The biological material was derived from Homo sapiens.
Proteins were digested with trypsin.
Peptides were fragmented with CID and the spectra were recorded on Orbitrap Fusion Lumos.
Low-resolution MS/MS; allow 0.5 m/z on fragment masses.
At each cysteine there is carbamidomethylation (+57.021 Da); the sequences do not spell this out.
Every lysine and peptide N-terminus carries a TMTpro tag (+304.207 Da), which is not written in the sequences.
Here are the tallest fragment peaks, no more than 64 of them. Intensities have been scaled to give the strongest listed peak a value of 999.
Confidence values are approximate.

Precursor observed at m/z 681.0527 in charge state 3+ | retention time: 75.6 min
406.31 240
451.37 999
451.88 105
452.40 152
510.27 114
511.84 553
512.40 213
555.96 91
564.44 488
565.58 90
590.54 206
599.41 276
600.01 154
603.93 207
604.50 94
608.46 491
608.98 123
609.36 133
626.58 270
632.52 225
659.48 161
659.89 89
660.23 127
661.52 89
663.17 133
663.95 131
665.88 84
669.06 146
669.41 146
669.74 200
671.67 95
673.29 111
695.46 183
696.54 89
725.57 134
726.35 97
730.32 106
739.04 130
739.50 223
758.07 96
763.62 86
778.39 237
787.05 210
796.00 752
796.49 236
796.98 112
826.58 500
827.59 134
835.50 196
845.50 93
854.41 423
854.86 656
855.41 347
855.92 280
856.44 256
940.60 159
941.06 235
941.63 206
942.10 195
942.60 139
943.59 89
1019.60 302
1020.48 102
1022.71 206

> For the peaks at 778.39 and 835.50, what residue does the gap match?
Subtraction gives 57.11, which matches the residue mass of glycine (G) (57.02).

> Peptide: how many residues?
Residue count: 14.

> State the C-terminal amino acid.
K (lysine).

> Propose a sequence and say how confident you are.
* TPSSTGPSPVFDIK 99%

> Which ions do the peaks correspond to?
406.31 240 b_1
451.37 999 y_1
451.88 105 unknown
452.40 152 unknown
510.27 114 b_8++
511.84 553 y_6++
512.40 213 unknown
555.96 91 unknown
564.44 488 y_2
565.58 90 y_2 M+1
590.54 206 unknown
599.41 276 unknown
600.01 154 unknown
603.93 207 y_8++
604.50 94 unknown
608.46 491 b_10++
608.98 123 unknown
609.36 133 unknown
626.58 270 unknown
632.52 225 y_9++
659.48 161 unknown
659.89 89 unknown
660.23 127 unknown
661.52 89 unknown
663.17 133 unknown
663.95 131 unknown
665.88 84 unknown
669.06 146 unknown
669.41 146 unknown
669.74 200 unknown
671.67 95 unknown
673.29 111 unknown
695.46 183 unknown
696.54 89 unknown
725.57 134 unknown
726.35 97 unknown
730.32 106 unknown
739.04 130 unknown
739.50 223 b_12++
758.07 96 unknown
763.62 86 unknown
778.39 237 b_5
787.05 210 unknown
796.00 752 b_13++
796.49 236 unknown
796.98 112 unknown
826.58 500 y_4
827.59 134 y_4 M+1
835.50 196 b_6
845.50 93 unknown
854.41 423 unknown
854.86 656 unknown
855.41 347 unknown
855.92 280 unknown
856.44 256 unknown
940.60 159 unknown
941.06 235 unknown
941.63 206 unknown
942.10 195 unknown
942.60 139 unknown
943.59 89 unknown
1019.60 302 b_8
1020.48 102 b_8 M+1
1022.71 206 y_6

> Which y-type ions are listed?
y1, y2, y4, y6, y8 and y9.

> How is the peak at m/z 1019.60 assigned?
m/z 1019.60 is due to b_8, that is, the first 8 residues (TPSSTGPS), charge 1+.